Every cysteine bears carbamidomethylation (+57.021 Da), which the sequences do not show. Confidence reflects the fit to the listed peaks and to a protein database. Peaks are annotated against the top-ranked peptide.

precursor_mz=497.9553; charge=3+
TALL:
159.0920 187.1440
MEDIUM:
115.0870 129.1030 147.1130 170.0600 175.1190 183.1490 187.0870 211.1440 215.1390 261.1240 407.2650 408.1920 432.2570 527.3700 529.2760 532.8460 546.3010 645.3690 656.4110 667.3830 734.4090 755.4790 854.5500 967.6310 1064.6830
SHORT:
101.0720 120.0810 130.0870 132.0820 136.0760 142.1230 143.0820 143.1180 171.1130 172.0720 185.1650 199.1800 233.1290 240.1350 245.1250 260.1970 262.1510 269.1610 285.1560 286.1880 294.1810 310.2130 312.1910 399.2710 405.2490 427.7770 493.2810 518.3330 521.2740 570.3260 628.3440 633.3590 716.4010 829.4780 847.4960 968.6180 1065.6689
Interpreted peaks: 136.0760: Imm-Y, 175.1190: y1, 245.1250: y2-NH3, 262.1510: y2, 405.2490: b3, 432.2570: y4, 518.3330: b4, 529.2760: y5-NH3, 546.3010: y5, 628.3440: y6-NH3, 633.3590: b5, 645.3690: y6, 716.4010: b6-H2O, 734.4090: b6, 829.4780: b7-H2O, 847.4960: b7
Top hit: KYILDTLVNGLSR
How sure: 0.99
Elemental formula: C67H114N18O20 | Precursor error: -1.1 ppm | Backbone bonds with an ion: 9 of 12 | Protein match: glutamine--fructose-6-phosphate transaminase (isomerizing) (gfa1, Q7S0B7) | Residues: 17-29 | Neutral mass: 1490.844 Da

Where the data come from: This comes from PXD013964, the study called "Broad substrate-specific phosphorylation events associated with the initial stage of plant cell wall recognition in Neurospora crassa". Sample organism: Neurospora crassa. Sample conditions: strain: FGSC 2489; genotype: wild type; medium: Vogel's salts, pre-grown on 2% sucrose; treatment: D-galacturonic acid + L-rhamnose; dose: 1 mM each; time: 2 minute. Proteolysis: trypsin. Spectra from Q Exactive.